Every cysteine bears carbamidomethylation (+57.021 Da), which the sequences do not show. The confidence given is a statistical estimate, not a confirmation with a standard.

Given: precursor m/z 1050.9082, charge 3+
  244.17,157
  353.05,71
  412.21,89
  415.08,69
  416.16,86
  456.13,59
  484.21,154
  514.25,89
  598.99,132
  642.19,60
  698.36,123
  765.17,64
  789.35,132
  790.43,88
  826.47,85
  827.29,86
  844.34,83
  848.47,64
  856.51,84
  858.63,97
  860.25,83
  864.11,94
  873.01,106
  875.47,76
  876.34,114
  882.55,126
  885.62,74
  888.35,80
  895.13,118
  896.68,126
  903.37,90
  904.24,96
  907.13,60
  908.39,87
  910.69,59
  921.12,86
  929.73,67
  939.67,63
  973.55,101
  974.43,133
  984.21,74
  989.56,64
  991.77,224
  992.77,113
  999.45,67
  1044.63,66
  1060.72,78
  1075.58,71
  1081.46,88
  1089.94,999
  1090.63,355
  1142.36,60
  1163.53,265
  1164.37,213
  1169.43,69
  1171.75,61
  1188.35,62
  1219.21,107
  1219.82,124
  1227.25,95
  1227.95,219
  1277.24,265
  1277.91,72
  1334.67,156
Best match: PSPAMDVQFPVPNLEVLPRPPVVASTPAPK (strong)
Mods: none
Molecular formula: C145H232N36O40S
Precursor mass error: +2.6 ppm
Order not shown by the fragments: P1-S2, P3-A4, D6-V7, P10-V11, P12-E15, V16-P18, P20-T26, P27-A28, P29-K30
Assignments: y2 244.17 | y4 412.21 | y12 1219.82 | y15++ 765.17 | y19++ 991.77 | y21++ 1089.94 | y22++ 1163.53 | y23++ 1227.25 | y25++ 1334.67 | y28+++ 989.56 | b4 353.05 | b5 484.21 | b7 698.36 | b8 826.47 | b9 973.55 | b11 1169.43 | b19++ 1044.63

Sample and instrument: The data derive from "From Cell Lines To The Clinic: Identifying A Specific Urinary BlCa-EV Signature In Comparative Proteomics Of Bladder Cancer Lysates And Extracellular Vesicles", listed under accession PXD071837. The sample was obtained from Homo sapiens. Proteolysis: trypsin. Fragmentation by HCD; spectra measured on Orbitrap Eclipse. The fragment scans are low resolution (about ±0.5 m/z).